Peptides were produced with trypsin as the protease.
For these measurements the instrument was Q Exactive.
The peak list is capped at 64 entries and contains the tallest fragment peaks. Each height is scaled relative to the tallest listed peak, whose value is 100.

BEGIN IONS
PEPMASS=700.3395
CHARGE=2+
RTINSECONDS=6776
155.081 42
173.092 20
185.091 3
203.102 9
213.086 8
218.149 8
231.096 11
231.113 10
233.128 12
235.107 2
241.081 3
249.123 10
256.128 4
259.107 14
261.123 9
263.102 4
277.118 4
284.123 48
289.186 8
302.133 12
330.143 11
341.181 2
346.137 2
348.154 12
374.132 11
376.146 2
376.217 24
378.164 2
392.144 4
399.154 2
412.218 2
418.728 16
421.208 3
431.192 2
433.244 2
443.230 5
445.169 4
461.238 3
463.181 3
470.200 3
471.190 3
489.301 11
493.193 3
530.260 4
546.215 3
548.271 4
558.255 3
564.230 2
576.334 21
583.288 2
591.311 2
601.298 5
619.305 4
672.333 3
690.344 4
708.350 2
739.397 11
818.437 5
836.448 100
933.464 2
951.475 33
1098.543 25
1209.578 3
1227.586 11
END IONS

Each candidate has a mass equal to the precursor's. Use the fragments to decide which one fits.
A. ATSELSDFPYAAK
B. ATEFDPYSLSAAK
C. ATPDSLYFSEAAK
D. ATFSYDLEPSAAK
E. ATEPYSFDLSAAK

(B)
b and y ions matched in the spectrum: 4 for A, 14 for B, 4 for C, 5 for D and 8 for E.

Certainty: 0.99
Fragment annotation:
y8+ 836.448
b3-H2O+ 284.123
b2-H2O+ 155.081
y9+ 951.475
y10+ 1098.543
y4+ 376.217
y6+ 576.334
b2+ 173.092
y8++ 418.728
int. EF-H2O 259.107
int. PYS 348.154
b3+ 302.133
int. PY-CO 233.128
y7+ 739.397
int. EFD-H2O 374.132
int. PYS-H2O 330.143
int. TE 231.096
y11+ 1227.586
y5+ 489.301
int. EF-CO 249.123
int. TE-CO 203.102
int. PY 261.123
y3+ 289.186
int. DP 213.086
y2+ 218.149
y8-H2O+ 818.437
int. EFD 392.144
int. FD 263.102
int. PYSLSA 619.305
int. EF 277.118
int. PYSLS 548.271
int. DP-CO 185.091
b5-H2O+ 546.215
int. PYSL 461.238
y11-H2O+ 1209.578
int. TEFD 493.193
int. DPYS 463.181
b5+ 564.230
int. TEF 378.164
b4-H2O+ 431.192
int. FD-CO 235.107
y9-H2O+ 933.464